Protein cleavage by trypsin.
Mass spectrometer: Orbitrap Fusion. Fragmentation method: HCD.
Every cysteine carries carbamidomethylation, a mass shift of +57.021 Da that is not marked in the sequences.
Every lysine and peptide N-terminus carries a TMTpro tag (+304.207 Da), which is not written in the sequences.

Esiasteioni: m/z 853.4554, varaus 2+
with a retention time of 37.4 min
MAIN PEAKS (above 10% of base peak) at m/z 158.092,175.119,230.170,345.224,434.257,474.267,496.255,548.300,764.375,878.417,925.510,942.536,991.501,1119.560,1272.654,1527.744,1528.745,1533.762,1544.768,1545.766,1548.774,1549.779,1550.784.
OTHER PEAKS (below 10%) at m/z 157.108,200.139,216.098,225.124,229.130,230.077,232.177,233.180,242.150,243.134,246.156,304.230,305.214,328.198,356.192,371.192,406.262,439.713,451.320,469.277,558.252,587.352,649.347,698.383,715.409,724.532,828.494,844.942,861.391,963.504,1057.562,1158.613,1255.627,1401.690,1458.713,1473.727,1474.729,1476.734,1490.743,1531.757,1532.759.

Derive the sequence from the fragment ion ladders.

Precursor m/z 853.4554 at 2+ works out to 1704.896 Da neutral mass.

y ladder from the C-terminus, baseline water + proton = 19.018:
y1 175.119: +156.101 = R
y2 246.156: +71.037 = A
y3 345.224: +99.068 = V
y4 474.267: +129.043 = E
y5 587.352: +113.085 = L/I
y6 715.409: +128.057 = Q
y7 828.494: +113.085 = L/I
y8 942.536: +114.042 = N
y9 1057.562: +115.026 = D
y10 1158.613: +101.051 = T
y11 1272.654: +114.041 = N
Step from the last y ion to MH+: 433.25 = E with the terminal +304.21

Reading the b ions from the N-terminus, with a proton (1.007) as the start:
b1 434.257: +433.250 = E with the terminal +304.21
b2 548.300: +114.043 = N
b3 649.347: +101.047 = T
b4 764.375: +115.028 = D
b5 878.417: +114.042 = N
b6 991.501: +113.084 = L/I
b7 1119.560: +128.059 = Q

The matching sequence is ENTDNIQLEVAR, which has a calculated mass of 1704.897 Da. Caveat: nothing in these steps tells L from I.

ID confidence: firm
Assignments:
mz,ion
942.536,y8
175.119,y1
878.417,b5
345.224,y3
764.375,b4
434.257,b1
1272.654,y11
991.501,b6
548.300,b2
1119.560,b7
474.267,y4
158.092,y1-NH3
925.510,y8-NH3
229.130,y2-NH3
406.262,a1
828.494,y7
587.352,y5
715.409,y6
1057.562,y9
305.214,whole tag
246.156,y2
1255.627,y11-NH3
1158.613,y10
649.347,b3
371.192,internal QLE
243.134,internal LE
242.150,internal IQ
356.192,internal NIQ
698.383,y6-NH3
844.942,parent-NH3²⁺
225.124,internal LE-H2O
963.504,a6
216.098,internal NT
230.077,internal DN
469.277,internal NIQL
157.108,y1-H2O
328.198,y3-NH3
861.391,b5-NH3